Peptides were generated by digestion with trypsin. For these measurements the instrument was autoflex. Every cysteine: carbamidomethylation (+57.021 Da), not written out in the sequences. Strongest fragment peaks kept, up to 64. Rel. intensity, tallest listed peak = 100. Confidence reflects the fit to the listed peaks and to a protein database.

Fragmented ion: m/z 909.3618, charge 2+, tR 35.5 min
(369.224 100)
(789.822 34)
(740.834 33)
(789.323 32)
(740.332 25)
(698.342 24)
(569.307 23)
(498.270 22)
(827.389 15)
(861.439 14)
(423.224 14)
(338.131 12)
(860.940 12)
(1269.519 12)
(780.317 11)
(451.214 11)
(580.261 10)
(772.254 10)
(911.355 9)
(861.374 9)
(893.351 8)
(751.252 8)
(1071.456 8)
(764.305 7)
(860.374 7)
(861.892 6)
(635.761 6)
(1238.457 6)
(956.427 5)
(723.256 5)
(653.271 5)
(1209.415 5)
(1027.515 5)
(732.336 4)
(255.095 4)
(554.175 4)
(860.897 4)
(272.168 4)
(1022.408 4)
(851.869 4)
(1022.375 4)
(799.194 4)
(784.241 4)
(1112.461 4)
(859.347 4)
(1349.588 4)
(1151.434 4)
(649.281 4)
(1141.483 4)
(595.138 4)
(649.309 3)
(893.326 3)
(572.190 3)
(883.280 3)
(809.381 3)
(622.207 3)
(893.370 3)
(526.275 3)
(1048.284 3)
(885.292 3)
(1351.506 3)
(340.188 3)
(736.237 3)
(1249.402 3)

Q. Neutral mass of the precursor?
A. The calculation (m/z − 1.00728) × 2 returns 1816.709 Da.

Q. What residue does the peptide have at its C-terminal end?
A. R, that is, arginine.

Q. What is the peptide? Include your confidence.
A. [Gln->pyro-Glu]-QEPIES[Phospho]DEEEAEPPR
Match confidence: 99%

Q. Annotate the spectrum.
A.
- 272.168: y2 +PR
- 369.224: y3 +P
- 498.270: y4 +E
- 569.307: y5 +A
- 698.342: y6 +E
- 827.389: y7 +E
- 956.427: y8 +E
- 1071.456: y9 +D
- 1238.457: y10 +S[Phospho]
- 789.323: y13 2+ +PIE
- 338.131: b3 +[Gln->pyro-Glu]-QEP
- 451.214: b4 +I
- 580.261: b5 +E
- 1249.402: b10
- 809.381: y7-H2O
- 1269.519: y11-H3PO4
- 740.332: y13-H3PO4 2+
- 780.317: y13-H2O 2+
- 649.281: b6-H3PO4
- 764.305: b7-H3PO4
- 893.351: b8-H3PO4
- 1022.408: b9-H3PO4
- 1151.434: b10-H3PO4
- 1351.506: b12-H3PO4
- 423.224: a4
- 860.374: prec-H3PO4 2+
- 340.188: EPI internal
- 622.207: PIES[Phospho]D internal
- 751.252: PIES[Phospho]DE internal
- 740.834: y13-H3PO4 2+ 13C
- 789.822: y13 2+ 13C

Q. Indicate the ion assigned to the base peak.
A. Identity of m/z 369.224: y3 - the last 3 residues (PPR), charge 1+.

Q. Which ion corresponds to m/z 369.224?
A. Peak m/z 369.224 -> y3: the last 3 residues (PPR), charge 1+.